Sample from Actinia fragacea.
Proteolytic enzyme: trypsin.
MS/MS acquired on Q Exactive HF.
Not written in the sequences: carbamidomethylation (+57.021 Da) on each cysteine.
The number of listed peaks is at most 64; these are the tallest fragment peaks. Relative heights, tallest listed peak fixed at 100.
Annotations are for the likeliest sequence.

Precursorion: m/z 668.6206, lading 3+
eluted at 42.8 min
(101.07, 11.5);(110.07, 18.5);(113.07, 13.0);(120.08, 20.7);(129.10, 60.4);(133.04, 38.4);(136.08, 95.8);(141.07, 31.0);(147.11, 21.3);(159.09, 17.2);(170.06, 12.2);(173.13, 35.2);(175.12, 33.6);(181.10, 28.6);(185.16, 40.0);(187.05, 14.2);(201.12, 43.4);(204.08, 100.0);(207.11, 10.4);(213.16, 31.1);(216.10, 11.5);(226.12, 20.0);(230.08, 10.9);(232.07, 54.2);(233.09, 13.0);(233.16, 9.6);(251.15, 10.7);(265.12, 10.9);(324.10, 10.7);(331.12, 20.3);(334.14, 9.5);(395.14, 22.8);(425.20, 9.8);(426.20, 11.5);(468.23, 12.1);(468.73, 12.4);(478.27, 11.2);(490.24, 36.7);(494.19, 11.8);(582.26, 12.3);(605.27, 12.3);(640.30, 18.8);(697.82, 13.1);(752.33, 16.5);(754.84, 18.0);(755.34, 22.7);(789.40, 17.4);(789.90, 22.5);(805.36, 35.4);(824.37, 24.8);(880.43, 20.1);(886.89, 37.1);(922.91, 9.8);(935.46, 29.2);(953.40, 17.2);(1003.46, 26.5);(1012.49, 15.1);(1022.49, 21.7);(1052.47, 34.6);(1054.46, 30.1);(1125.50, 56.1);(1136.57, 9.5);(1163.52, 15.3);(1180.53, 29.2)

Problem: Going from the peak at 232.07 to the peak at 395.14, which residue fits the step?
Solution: The distance between the peaks is 163.07, which fits the residue mass of tyrosine (Y), 163.06.

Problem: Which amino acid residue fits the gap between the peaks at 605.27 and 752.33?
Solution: The gap comes to 147.06. The residue that fits is phenylalanine (F), residue mass 147.07.

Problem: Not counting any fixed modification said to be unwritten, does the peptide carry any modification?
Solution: No, none.

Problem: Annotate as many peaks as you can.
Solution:
175.12	y1
490.24	y3
605.27	y4
752.33	y5
880.43	y6
1052.47	y8
1180.53	y9
640.30	y10 2+
697.82	y11 2+
754.84	y12 2+
805.36	y13 2+
886.89	y14 2+
232.07	b2
395.14	b3
582.26	y9-NH3 2+
133.04	a1
204.08	a2
216.10	TN internal
230.08	ND internal
265.12	YT internal
331.12	TND internal
494.19	YTND internal
101.07	imm(Q)
120.08	imm(F)
136.08	imm(Y)
159.09	imm(W)
755.34	y12 2+ iso1

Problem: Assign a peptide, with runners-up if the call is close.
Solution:
1) CAYTNDVQGDKFDWER, 99%

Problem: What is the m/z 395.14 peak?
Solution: Ion: b3. m/z: 395.14. Corresponds to the first 3 residues (CAY), charge 1+.

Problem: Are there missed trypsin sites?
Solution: Missed sites: 1, after K11.

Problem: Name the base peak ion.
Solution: At m/z 204.08: a2, corresponding to the first 2 residues (CA), charge 1+, minus CO.